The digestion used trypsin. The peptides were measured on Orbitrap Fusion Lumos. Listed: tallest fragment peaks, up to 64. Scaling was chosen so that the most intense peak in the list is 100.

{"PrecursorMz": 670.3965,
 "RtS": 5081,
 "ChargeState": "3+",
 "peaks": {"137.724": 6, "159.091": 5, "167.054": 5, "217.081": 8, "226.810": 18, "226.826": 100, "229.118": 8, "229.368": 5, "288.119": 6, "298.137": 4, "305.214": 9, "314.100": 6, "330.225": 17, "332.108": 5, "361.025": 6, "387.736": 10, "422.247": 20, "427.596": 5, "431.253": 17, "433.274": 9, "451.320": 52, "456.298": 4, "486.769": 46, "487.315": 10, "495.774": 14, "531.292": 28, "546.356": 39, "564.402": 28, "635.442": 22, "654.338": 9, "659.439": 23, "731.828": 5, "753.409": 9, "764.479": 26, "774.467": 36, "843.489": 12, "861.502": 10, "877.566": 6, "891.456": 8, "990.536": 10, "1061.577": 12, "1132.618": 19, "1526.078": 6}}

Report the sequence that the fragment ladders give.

For the precursor at m/z 670.3965 in charge state 3+, the neutral mass is 2008.168 Da.

y series, read from the C-terminus, starting from water plus a proton (19.018):
y1 451.320: +432.302 = K(+304.21)
y2 564.402: +113.082 = L/I
y3 635.442: +71.040 = A
y4 764.479: +129.037 = E
y5 877.566: +113.087 = L/I
What is left from the last y ion to MH+: 1131.61 = an unassigned stretch

The b-ion series, read from the N-terminus, with a start of 1.007 (one proton):
b? 433.274: +432.267 = a gap that may be Q, or A + G, after taking off the terminal +304.21 (this step gives no order)
b? 546.356: +113.082 = L/I
b? 659.439: +113.083 = L/I
b? 774.467: +115.028 = D
b? 861.502: +87.035 = S
b? 990.536: +129.034 = possibly E
b? 1061.577: +71.041 = A
b? 1132.618: +71.041 = A

These steps get as far as <432.267>LLDS<129.034>AALEALK(tmtpro), leaving the gaps open. Mass does not tell L from I, so L stands for either.

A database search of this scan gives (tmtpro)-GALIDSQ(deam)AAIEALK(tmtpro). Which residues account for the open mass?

(tmtpro)-GA weighs 432.266, for the gap of 432.267.
Q(deam) weighs 129.043, for the gap of 129.034.
Whole peptide: calculated 2008.170 Da, measured 2008.168.

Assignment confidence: 99%
Peaks accounted for:
451.320 → y1 +K(tmtpro)
564.402 → y2 +L
635.442 → y3 +A
764.479 → y4 +E
877.566 → y5 +I
433.274 → b2 +(tmtpro)-GA
546.356 → b3 +L
659.439 → b4 +I
774.467 → b5 +D
861.502 → b6 +S
990.536 → b7 +Q(deam)
1061.577 → b8 +A
1132.618 → b9 +A
843.489 → b6-H2O
217.081 → int SQ(deam)
229.118 → int ID
288.119 → int SQ(deam)A
314.100 → int DSQ(deam)-H2O
332.108 → int DSQ(deam)
305.214 → tag ion